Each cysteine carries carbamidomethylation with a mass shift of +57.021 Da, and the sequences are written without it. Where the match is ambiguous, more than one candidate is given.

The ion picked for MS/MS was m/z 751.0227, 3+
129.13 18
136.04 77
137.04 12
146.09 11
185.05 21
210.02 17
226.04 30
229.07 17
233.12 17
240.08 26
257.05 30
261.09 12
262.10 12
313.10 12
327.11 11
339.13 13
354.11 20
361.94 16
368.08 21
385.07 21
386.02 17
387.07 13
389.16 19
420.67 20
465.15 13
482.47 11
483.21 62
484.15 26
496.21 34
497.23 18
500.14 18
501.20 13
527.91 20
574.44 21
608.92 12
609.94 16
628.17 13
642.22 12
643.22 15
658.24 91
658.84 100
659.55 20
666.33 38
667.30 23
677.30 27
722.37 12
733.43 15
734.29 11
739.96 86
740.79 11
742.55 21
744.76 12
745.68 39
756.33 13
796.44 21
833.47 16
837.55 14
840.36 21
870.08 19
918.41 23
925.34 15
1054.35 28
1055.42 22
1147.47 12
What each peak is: y1 (185.05) | y4 (483.21) | y6 (677.30) | y6++ (339.13) | y7 (840.36) | y7++ (420.67) | y10 (1147.47) | y10++ (574.44) | y11++ (609.94) | y12++ (658.24) | y13++ (739.96) | y14++ (796.44) | y15++ (870.08) | b2 (257.05) | b3 (385.07) | y4-H2O (465.15) | b2-NH3 (240.08) | b4-NH3 (496.21) | b5-H2O (642.22) | b5-NH3 (643.22) | b6-NH3 (756.33) | b7-H2O (918.41) | a2 (229.07) | b3-NH3 or y3-H2O (368.08) | imm(Y) (136.04) | y4 iso1 (484.15)
Putative peptide: QQQQFLYPASGYYGHPSNR[Label:13C(6)15N(4)], 99%
Chemical formula: C95[13C]6H141N25[15N]4O30
Error: -0.8 ppm
Cleavages seen: 12 of 18
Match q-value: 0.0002
Protein's organism: Saccharomyces cerevisiae

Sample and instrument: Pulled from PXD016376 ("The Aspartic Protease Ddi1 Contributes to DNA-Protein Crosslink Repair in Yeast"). The sample under study is from Saccharomyces cerevisiae. The study asks whether the conserved aspartic protease Ddi1 helps repair DNA-protein crosslinks in budding yeast. Chromatin from yeast lacking WSS1 and DDI1, complemented with either wild-type DDI1 or the protease-dead ddi1-D220A and treated with hydroxyurea, was compared by SILAC proteomics. Sample conditions: material: chromatin fraction. Enzyme: trypsin. Spectra were acquired by HCD fragmentation; the instrument was Orbitrap Fusion. Fragment tolerance: 0.5 m/z.